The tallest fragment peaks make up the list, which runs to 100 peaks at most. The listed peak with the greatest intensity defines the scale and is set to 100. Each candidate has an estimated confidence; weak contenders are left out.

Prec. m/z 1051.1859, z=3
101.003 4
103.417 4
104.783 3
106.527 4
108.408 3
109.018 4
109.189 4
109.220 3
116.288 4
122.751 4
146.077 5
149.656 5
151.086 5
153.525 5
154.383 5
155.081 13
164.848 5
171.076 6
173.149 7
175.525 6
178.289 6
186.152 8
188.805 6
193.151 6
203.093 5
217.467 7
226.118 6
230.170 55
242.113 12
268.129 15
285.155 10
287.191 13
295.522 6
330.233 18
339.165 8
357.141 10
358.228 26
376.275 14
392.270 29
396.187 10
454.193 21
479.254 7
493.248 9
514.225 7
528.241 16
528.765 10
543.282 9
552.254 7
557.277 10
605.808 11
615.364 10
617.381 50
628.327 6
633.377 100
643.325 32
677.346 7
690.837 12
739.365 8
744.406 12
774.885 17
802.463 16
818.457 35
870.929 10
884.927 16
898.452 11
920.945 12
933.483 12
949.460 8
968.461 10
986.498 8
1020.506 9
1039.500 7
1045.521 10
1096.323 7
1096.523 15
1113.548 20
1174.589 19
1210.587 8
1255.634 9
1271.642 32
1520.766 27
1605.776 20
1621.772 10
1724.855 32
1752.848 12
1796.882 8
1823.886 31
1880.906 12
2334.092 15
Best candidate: [TMT6plex]-GAP[Oxidation]GDRGEAGPP[Oxidation]GPAGFAGP[Oxidation]P[Oxidation]GADGQP[Oxidation]GAK[TMT6plex] (confidence 70%); alternatively something unlisted (confidence 30%)
Neutral mass: 3150.536 Da
What each peak is:
intact tag: 230.170
y4: 617.381
y11: 1271.642
b5: 643.325
a17: 1724.855
b18: 1823.886
b2: 358.228
b10: 1113.548
b16: 1605.776
a2: 330.233
b15²⁺: 774.885
y6: 802.463
b10-NH3: 1096.523
GPP[Oxidation] internal: 268.129
y1: 376.275
b1: 287.191
b13²⁺: 690.837
AP[Oxidation]G internal: 242.113
b17: 1752.848
b19: 1880.906
b11²⁺: 605.808
b8-NH3: 968.461
b9²⁺: 528.765
P[Oxidation]GPAG internal: 396.187
AP[Oxidation]GD internal: 357.141
b10²⁺: 557.277
b8²⁺: 493.248
b14²⁺: 739.365
AGPP[Oxidation] internal: 339.165
b9-NH3: 1039.500
AGP internal: 226.118

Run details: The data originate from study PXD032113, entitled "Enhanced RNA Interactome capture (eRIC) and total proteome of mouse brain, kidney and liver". Species of origin: Mus musculus. Organ cryosections UV-crosslinked (254 nm) or not, lysed, poly(A) RNPs captured on LNA2.T beads and RNase-eluted; SP3 digestion, TMT10plex labelling, high-pH fractionation; nano-LC C18 on Orbitrap Fusion Lumos, positive DDA. Sample details: strain: C57BL/6J; genotype: wild type. Digestion: trypsin. Tandem mass spectra were obtained on Orbitrap Fusion Lumos.